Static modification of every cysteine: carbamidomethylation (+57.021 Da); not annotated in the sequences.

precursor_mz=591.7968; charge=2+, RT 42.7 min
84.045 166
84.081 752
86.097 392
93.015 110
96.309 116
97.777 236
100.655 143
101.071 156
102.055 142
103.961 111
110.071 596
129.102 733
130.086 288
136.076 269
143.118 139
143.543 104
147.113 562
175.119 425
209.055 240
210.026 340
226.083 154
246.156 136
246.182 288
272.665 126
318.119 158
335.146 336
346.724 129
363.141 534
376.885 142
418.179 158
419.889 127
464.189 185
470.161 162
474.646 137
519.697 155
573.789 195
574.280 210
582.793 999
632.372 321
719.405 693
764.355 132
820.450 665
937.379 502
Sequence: (pyro)-QNHTSSVSIAR (confident, 99%)
Modified residues: cyclisation to pyroglutamate on the N-terminus
Calculated monoisotopic mass: 1181.5789 Da
Precursor mass error: +0.1 ppm
Backbone bonds with an ion: 6 of 10
Protein: Echinoderm microtubule-associated protein-like 4 (Eml4, Q3UMY5)
Stretches of unproven order: Q1-N2, S6-I9
Interpreted peaks: 84.045 a1; 86.097 imm L/I; 101.071 imm Q; 110.071 imm H; 175.119 y1; 209.055 b2-NH3; 226.083 b2; 246.156 y2; 335.146 a3; 363.141 b3; 464.189 b4; 582.793 precursor-H2O(2+); 632.372 y6; 719.405 y7; 820.450 y8

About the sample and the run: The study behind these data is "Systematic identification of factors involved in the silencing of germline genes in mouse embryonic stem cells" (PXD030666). The sample was sourced from Mus musculus. The protease here was trypsin. The peptides were measured on Q Exactive Plus.